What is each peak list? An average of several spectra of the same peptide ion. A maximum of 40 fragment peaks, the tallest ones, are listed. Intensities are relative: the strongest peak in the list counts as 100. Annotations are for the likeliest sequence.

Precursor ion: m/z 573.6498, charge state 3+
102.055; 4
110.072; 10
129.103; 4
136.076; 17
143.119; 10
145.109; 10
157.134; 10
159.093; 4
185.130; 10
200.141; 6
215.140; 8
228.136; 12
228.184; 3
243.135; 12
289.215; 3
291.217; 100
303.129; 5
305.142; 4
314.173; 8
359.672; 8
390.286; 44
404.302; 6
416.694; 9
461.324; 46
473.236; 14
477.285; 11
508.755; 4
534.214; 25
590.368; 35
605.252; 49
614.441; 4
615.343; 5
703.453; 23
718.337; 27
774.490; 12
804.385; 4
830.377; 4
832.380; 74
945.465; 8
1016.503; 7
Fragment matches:
291.217  y(1) +K(itraq4)
390.286  y(2) +V
461.324  y(3) +A
590.368  y(4) +E
703.453  y(5) +L
774.490  y(6) +A
305.142  b(1) +(itraq4)-C(cam)
534.214  b(3) +ND
605.252  b(4) +A
718.337  b(5) +L
832.380  b(6) +N
945.465  b(7) +I
1016.503  b(8) +A
804.385  a(6)
157.134  internal AL-CO
185.130  internal AL
200.141  internal LN-CO
215.140  internal LE-CO
228.136  internal LN
243.135  internal LE
314.173  internal ALE
102.055  immonium E
145.109  tag ion
Candidates:
1) (itraq4)-C(cam)NDALNIALEAVK(itraq4) (99%)
Modified residues: an iTRAQ 4-plex tag on the N-terminus, carbamidomethylation on C1 and an iTRAQ 4-plex tag on K13; Molecular formula: C68[13C]6H127N19[15N]2O23S; Calculated monoisotopic mass: 1717.9276 Da; Organism: Plasmodium falciparum; Residues whose order the peaks leave open: N2-D3

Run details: Organism of origin: Plasmodium falciparum. Precursors were fragmented using HCD.